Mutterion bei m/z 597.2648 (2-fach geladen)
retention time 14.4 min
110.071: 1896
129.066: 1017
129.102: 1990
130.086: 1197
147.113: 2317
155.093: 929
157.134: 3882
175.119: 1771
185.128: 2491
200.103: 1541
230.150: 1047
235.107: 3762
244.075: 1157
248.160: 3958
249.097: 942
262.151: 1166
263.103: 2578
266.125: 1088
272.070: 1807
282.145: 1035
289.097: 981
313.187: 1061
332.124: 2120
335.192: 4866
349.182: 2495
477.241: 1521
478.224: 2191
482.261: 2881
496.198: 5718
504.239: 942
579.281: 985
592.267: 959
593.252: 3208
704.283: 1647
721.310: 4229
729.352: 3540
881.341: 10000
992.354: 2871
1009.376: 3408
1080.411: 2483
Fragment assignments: 175.119 [y1 +R], 262.151 [y2 +S], 349.182 [y3 +S], 478.224 [y4 +Q(+0.98)], 593.252 [y5 +D], 721.310 [y6 +Q], 881.341 [y7 +C(+57.02)], 185.128 [b2 +LA], 313.187 [b3 +Q], 704.283 [y6-NH3], 496.198 [y8-H2O²⁺], 157.134 [a2], 200.103 [int(AQ)], 289.097 [int(QC(+57.02))]
Interpretation: LAQC(+57.02)QDQ(+0.98)SSR
Estimated probability: 0.90
Also possible: LAQC(+57.02)Q(+0.98)DQSSR, 0.05
Calculated mass: 1192.5143 Da
Matched intensity: 44%
Taxon: Homo sapiens
Order not fixed by the main ion series: L1-A2

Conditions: Sample organism: Homo sapiens. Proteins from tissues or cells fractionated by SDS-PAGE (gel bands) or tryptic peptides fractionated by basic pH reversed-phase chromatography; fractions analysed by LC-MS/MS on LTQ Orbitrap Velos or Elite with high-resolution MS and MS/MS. Recorded for this sample: clinical group: histologically normal; time: adult; material: ovary; extract: basic reversed-phase peptide fractionation; method: basic reversed-phase fractionation, LTQ Orbitrap Elite; fraction: 11. The digest was prepared with trypsin. The technique used to fragment the peptides was HCD.